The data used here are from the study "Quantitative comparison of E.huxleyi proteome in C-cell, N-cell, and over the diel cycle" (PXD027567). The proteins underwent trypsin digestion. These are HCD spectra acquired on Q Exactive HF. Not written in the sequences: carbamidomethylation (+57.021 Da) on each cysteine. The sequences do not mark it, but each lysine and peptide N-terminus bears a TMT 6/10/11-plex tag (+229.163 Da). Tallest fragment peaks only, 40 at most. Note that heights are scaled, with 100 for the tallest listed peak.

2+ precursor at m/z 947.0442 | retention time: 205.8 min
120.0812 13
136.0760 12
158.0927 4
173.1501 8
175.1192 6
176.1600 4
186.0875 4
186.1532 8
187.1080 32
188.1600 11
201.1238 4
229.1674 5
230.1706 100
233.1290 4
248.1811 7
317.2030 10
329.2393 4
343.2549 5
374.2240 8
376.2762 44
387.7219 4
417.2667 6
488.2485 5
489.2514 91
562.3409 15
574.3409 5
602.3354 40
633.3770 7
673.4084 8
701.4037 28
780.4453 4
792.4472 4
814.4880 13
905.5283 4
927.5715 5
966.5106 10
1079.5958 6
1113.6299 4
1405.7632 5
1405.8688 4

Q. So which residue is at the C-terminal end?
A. Lysine (K).

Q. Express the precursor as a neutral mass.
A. By the relation M = (m/z − 1.00728) × 2, M is 1892.074 Da.

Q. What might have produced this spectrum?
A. SGDLVLLGEFAGEK
ID confidence: near certain

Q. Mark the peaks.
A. 230.17 tag ion, 489.25 b3, 376.28 y1, 602.34 b4, 701.40 b5, 562.34 y3, 120.08 imm(F), 814.49 b6, 966.51 y7, 317.20 b1, 673.41 a5, 374.22 b2, 633.38 y4, 1079.60 y8, 927.57 b7, 574.34 a4, 1113.63 b9, 780.45 y5